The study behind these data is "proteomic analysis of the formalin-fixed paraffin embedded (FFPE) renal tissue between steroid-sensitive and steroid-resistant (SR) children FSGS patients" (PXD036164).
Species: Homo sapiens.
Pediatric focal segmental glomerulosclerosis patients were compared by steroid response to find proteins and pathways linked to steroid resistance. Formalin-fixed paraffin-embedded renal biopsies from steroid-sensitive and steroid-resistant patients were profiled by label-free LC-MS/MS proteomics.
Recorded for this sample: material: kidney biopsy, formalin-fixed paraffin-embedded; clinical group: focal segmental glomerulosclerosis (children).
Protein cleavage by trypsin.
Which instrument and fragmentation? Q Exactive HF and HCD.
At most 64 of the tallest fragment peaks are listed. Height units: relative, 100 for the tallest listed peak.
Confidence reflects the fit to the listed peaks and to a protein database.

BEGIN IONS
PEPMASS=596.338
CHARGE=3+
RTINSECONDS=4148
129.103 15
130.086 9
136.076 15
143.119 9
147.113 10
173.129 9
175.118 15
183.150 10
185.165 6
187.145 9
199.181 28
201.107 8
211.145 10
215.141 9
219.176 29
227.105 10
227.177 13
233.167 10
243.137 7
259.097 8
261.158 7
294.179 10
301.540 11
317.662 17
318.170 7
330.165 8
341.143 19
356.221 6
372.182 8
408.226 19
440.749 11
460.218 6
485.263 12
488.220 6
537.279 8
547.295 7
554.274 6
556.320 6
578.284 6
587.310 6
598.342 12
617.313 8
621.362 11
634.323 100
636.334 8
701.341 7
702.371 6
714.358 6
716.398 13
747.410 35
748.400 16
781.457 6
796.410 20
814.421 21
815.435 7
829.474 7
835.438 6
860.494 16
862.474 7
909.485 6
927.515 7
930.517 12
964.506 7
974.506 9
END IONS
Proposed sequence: ILEEIDTLILPENFK
Estimated confidence: confident, 99%
Modified residues: none
Molecular formula: C83H135N17O26
Calculated monoisotopic mass: 1785.9764 Da
Matched intensity: 56%
Cleavages seen: 11 of 14
Protein match: BAG family molecular chaperone regulator 1 (BAG1, Q99933)
Protein positions: 288-302
Stretches of unproven order: D6-T7, P11-E12
Ions assigned: 634.323 y5, 747.410 y6, 199.181 a2, 814.421 b7, 796.410 b7-H2O, 408.226 y3, 317.662 y5^2, 860.494 y7, 129.103 y1-H2O, 227.177 b2, 716.398 y12^2, 485.263 b4, 598.342 b5, 294.179 y2, 227.105 int. PE, 183.150 int. LP-CO, 211.145 int. LP, 147.113 y1, 215.141 int. TL, 187.145 int. TL-CO, 130.086 y1-NH3, 330.165 int. IDT, 927.515 b8, 243.137 int. LE, 356.221 b3, 909.485 b8-H2O, 488.220 int. PENF